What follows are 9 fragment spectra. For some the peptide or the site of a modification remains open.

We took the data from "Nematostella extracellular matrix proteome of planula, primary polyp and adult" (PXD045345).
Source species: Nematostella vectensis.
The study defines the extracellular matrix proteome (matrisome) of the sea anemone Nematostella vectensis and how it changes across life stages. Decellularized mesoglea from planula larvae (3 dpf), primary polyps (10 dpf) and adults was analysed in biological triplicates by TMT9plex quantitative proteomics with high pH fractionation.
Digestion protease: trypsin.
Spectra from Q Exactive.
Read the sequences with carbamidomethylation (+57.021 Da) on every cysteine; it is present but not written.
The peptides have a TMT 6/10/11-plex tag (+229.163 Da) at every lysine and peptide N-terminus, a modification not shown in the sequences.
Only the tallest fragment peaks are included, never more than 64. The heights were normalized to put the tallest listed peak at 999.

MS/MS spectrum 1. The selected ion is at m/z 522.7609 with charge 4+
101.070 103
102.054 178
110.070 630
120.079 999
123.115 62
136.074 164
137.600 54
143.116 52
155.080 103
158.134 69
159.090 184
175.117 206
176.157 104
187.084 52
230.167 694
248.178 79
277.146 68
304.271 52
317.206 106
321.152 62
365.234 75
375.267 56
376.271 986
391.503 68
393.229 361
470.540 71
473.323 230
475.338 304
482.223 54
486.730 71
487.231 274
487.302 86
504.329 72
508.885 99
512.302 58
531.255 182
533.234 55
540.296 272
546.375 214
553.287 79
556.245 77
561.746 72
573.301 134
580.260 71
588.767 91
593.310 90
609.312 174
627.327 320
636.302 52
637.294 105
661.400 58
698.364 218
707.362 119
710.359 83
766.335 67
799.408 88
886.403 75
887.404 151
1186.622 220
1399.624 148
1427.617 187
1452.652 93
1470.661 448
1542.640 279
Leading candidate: YFSATIDSFQDAVK + a calcium ion in place of two protons (+37.947 Da) (site open) (strong)
Protein match: SEC7 domain-containing protein (NEMVEDRAFT_v1g102625, A7S350)
Identified fragments:
101.07	imm. Q
120.08	imm. F
136.07	imm. Y
230.17	tag ion
365.23	a1
376.27	y1
393.23	b1
475.34	y2
512.30	a2
540.30	b2
546.38	y3
588.77	y8^2
609.31	b3-H2O
627.33	b3
636.30	y9-H2O^2
661.40	y4
698.36	b4
799.41	b5
1399.62	a10
1427.62	b10
1542.64	b11

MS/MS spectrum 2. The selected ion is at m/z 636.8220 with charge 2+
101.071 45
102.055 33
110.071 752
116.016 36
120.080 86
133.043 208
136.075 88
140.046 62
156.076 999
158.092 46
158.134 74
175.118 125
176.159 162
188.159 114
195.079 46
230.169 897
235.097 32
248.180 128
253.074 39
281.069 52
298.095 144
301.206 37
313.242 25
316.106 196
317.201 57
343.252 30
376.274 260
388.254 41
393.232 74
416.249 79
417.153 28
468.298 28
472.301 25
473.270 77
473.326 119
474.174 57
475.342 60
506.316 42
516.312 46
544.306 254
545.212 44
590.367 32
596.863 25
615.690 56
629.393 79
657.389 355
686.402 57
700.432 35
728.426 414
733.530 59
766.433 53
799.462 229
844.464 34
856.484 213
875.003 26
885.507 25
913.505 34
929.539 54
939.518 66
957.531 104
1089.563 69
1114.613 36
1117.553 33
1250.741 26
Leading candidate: WGALAAGTCH (very strong)
Intensity explained: 70%
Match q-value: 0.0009
Protein match: Lethal giant larvae homologue 2 domain-containing protein (NEMVEDRAFT_v1g85009, A7RKR7)
Identified fragments:
110.07	imm. H
133.04	imm. C(cam)
156.08	y1
230.17	tag ion
298.10	y2-H2O
316.11	y2
388.25	a1
416.25	b1
417.15	y3
473.27	b2
474.17	y4
516.31	a3
544.31	b3
545.21	y5
629.39	a4
657.39	b4
700.43	a5
728.43	b5
799.46	b6
856.48	b7
929.54	a8
939.52	b8-H2O
957.53	b8
1089.56	a9
1117.55	b9

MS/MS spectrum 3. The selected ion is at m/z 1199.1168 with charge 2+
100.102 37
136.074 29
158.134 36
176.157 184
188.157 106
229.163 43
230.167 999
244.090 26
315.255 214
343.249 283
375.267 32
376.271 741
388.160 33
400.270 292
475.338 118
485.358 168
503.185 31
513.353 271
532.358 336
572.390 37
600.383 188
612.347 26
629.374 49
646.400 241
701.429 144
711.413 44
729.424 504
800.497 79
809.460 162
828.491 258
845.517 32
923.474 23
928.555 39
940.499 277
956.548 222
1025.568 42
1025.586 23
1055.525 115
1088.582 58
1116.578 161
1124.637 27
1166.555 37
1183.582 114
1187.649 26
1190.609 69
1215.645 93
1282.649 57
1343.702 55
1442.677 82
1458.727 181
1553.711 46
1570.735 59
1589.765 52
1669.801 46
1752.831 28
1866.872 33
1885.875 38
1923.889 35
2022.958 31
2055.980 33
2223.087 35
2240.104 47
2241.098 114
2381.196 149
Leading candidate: LGLSEVQCVQDM[+15.9949]YN[-17.0265]GVK (moderate)
Identified fragments:
136.07	imm. Y
230.17	tag ion
244.09	internal QD
315.26	a1
343.25	b1
376.27	y1
388.16	internal VQC
400.27	b2
475.34	y2
485.36	a3
503.19	internal CVQD
513.35	b3
532.36	y3
572.39	a4
600.38	b4
612.35	y4-NH3
629.37	y4
701.43	a5
711.41	b5-H2O
729.42	b5
800.50	a6
828.49	b6
928.56	a7
956.55	b7
1088.58	a8
1116.58	b8
1187.65	a9
1215.65	b9
1343.70	b10
1458.73	b11

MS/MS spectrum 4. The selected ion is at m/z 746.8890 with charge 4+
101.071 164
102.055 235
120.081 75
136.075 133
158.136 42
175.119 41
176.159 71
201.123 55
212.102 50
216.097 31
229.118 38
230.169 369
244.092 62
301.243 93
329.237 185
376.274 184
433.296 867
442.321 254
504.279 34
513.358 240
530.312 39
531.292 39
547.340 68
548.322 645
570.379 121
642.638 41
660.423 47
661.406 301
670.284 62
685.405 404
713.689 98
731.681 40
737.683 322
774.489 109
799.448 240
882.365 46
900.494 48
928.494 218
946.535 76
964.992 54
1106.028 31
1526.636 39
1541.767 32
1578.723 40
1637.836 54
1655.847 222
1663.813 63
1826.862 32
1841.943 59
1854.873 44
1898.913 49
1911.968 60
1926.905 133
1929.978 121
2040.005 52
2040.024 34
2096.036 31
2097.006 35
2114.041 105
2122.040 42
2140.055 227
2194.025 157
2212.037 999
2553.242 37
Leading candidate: unknown

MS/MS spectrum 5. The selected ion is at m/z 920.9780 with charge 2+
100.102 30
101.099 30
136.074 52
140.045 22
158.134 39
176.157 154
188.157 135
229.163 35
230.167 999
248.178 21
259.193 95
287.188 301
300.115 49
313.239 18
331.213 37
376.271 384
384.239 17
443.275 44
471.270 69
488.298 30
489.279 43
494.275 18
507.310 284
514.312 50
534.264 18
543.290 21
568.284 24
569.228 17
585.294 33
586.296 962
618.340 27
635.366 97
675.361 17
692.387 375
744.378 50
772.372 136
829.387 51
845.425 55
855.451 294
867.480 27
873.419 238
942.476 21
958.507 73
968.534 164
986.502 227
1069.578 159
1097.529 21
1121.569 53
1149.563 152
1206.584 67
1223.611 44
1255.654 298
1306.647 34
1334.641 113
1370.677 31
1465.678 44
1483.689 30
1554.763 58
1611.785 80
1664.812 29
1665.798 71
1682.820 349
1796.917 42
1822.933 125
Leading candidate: GPSDWTLYGQMK (moderate)
Identified fragments:
136.07	imm. Y
230.17	tag ion
259.19	a1
287.19	b1
300.12	internal PSD
376.27	y1
384.24	b2
443.28	a3
471.27	b3
507.31	y2
568.28	b4-H2O
586.30	b4
618.34	y3-NH3
635.37	y3
675.36	y4-NH3
692.39	y4
744.38	a5
772.37	b5
845.43	a6
855.45	y5
873.42	b6
958.51	a7
968.53	y6
986.50	b7
1069.58	y7
1121.57	a8
1149.56	b8
1206.58	b9
1255.65	y8
1306.65	a10
1334.64	b10
1370.68	y9
1465.68	b11
1554.76	y11

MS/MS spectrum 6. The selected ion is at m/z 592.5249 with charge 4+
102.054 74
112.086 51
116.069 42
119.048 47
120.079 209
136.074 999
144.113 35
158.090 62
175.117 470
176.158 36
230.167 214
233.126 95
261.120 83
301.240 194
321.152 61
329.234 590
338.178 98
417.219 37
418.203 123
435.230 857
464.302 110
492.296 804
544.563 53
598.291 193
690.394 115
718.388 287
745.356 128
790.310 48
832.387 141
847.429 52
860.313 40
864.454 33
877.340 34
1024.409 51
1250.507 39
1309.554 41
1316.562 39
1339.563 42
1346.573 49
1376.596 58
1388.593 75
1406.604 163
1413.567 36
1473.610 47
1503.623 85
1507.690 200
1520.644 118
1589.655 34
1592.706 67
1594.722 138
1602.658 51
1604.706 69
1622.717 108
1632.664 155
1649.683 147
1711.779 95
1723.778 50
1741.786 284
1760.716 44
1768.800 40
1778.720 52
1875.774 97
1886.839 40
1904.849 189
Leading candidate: unknown

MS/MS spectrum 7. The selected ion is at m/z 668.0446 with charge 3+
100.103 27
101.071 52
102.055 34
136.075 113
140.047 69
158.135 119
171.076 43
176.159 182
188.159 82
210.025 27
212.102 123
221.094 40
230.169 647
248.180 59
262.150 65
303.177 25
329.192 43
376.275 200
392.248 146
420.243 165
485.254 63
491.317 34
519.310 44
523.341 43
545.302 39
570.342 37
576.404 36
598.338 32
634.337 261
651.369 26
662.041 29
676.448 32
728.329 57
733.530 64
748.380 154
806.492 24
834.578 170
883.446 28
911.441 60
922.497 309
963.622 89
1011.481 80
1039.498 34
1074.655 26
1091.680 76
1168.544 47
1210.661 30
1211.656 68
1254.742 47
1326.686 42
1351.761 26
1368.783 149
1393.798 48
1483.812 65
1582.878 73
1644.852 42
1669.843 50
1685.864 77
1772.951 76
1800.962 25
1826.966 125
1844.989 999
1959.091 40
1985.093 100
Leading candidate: W[+3.9949]VDNYQETKK (strong)
Intensity explained: 45%
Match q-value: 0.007
Protein match: Failed axon connections homolog (NEMVEDRAFT_v1g98829, A7RZI7)
Identified fragments:
101.07	imm. Q
102.06	imm. E
136.08	imm. Y
230.17	tag ion
376.28	y1
392.25	a1
420.24	b1
491.32	a2
519.31	b2
634.34	b3
662.04	prec-H2O^3
733.53	y2
748.38	b4
834.58	y3
883.45	a5
911.44	b5
963.62	y4
1039.50	b6
1074.66	y5-NH3
1091.68	y5
1168.54	b7
1254.74	y6
1351.76	y7-NH3
1368.78	y7
1483.81	y8
1582.88	y9

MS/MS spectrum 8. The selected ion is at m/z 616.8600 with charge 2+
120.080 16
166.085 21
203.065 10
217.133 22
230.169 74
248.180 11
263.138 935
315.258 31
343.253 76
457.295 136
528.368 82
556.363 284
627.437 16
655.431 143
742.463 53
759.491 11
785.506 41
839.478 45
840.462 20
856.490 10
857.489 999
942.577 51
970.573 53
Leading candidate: LNVVSDIPF (very strong)
Intensity explained: 97%
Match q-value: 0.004
Protein match: Large ribosomal subunit protein eL22 (NEMVEDRAFT_v1g124889, A7SNH4)
Identified fragments:
120.08	imm. F
166.09	y1
203.07	internal SD
230.17	tag ion
263.14	y2
315.26	a1
343.25	b1
457.30	b2
528.37	a3
556.36	b3
627.44	a4
655.43	b4
742.46	b5
839.48	b6-H2O
840.46	b6-NH3
857.49	b6
942.58	a7
970.57	b7

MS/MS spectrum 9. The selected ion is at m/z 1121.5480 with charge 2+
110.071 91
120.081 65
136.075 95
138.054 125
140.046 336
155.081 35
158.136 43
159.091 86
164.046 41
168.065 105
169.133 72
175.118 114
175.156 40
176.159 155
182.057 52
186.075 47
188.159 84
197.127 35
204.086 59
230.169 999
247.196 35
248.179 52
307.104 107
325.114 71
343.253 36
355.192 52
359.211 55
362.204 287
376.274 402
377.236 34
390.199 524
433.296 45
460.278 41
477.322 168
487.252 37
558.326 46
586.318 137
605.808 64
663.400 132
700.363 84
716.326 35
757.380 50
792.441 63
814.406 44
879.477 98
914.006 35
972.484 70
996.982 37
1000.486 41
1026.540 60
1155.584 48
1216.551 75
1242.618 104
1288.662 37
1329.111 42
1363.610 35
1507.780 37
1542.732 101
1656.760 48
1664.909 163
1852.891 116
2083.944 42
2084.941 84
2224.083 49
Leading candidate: CPVNGGWSEFSEWTK (very strong)
Intensity explained: 61%
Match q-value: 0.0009
Identified fragments:
120.08	imm. F
159.09	imm. W
169.13	internal PV-CO
197.13	internal PV
230.17	tag ion
362.20	a1
376.27	y1
390.20	b1
477.32	y2
487.25	b2
558.33	a3
586.32	b3
663.40	y3
700.36	b4
757.38	b5
792.44	y4
814.41	b6
879.48	y5
972.48	a7
1000.49	b7
1026.54	y6
1155.58	y7
1216.55	b9
1242.62	y8
1363.61	b10
1542.73	y11
1656.76	y12
1852.89	y14